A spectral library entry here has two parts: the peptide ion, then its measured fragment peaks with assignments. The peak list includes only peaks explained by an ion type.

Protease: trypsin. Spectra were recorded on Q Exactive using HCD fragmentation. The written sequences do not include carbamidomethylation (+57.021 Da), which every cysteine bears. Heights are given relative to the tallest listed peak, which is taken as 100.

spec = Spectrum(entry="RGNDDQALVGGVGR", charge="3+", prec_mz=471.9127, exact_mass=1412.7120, peakList=[
    (175.119, 19, "y1+"),
    (343.646, 8, "b6++"),
    (379.165, 10, "b7++"),
    (388.230, 21, "y4+"),
    (443.202, 9, "b4+"),
    (445.252, 100, "y5+"),
    (544.320, 74, "y6+"),
    (558.228, 17, "b5+"),
    (657.406, 15, "y7+"),
    (686.285, 36, "b6+"),
    (757.321, 71, "b7+"),
    (842.412, 8, "a8+"),
    (870.407, 36, "b8+")
])
Estimated confidence: very strong

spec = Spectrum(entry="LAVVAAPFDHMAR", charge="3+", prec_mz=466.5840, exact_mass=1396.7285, peakList=[
    (115.087, 4, "int. AA-CO"),
    (120.081, 3, "F immonium"),
    (143.082, 3, "int. AA"),
    (143.118, 10, "int. AV-CO"),
    (157.134, 29, "a2+"),
    (171.113, 20, "int. AV"),
    (171.149, 23, "int. VV-CO"),
    (175.119, 4, "y1+"),
    (185.128, 41, "b2+"),
    (199.144, 15, "int. VV"),
    (217.134, 6, "int. PF-CO"),
    (242.150, 7, "int. VAA"),
    (245.128, 3, "int. PF"),
    (270.181, 18, "int. AVV"),
    (284.197, 11, "b3+"),
    (341.218, 5, "int. AVVA"),
    (360.155, 3, "int. PFD"),
    (377.197, 4, "y3+"),
    (388.681, 3, "y6++"),
    (428.201, 3, "y7-H2O++"),
    (437.205, 100, "y7++"),
    (472.724, 24, "y8++"),
    (508.242, 15, "y9++"),
    (514.255, 17, "y4+"),
    (557.777, 10, "y10++"),
    (629.283, 12, "y5+"),
    (776.349, 11, "y6+"),
    (873.403, 45, "y7+"),
    (944.437, 9, "y8+"),
    (1015.477, 15, "y9+")
])
Estimated confidence: very strong

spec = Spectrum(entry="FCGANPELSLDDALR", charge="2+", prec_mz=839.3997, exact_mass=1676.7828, peakList=[
    (120.079, 25, "F immonium"),
    (175.119, 17, "y1+"),
    (283.141, 8, "int. ANP"),
    (289.097, 10, "int. CGA"),
    (308.107, 26, "b2+"),
    (344.145, 8, "int. LDD"),
    (359.240, 9, "y3+"),
    (365.128, 19, "b3+"),
    (403.139, 9, "int. CGAN"),
    (436.165, 12, "b4+"),
    (474.269, 10, "y4+"),
    (533.182, 9, "b5-NH3+"),
    (550.208, 15, "b5+"),
    (564.800, 9, "y10++"),
    (789.411, 31, "y7+"),
    (902.496, 16, "y8+"),
    (1128.591, 100, "y10+"),
    (1242.635, 23, "y11+"),
    (1370.691, 23, "y13+")
])
Estimated confidence: very strong

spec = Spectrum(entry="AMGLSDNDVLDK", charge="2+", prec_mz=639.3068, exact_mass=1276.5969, peakList=[
    (104.053, 10, "M immonium"),
    (129.103, 18, "y1-H2O+"),
    (130.086, 11, "y1-NH3+"),
    (143.118, 27, "int. GL-CO"),
    (147.113, 32, "y1+"),
    (171.113, 13, "int. GL"),
    (175.090, 100, "a2+"),
    (183.113, 11, "int. LS-H2O"),
    (201.124, 23, "int. LS"),
    (203.085, 51, "b2+"),
    (229.118, 28, "int. LD"),
    (260.106, 73, "b3+"),
    (262.140, 16, "y2+"),
    (375.224, 22, "y3+"),
    (474.293, 9, "y4+"),
    (703.362, 12, "y6+"),
    (818.389, 20, "y7+"),
    (905.421, 100, "y8+"),
    (1018.509, 11, "y9+"),
    (1075.527, 88, "y10+")
])
Estimated confidence: very strong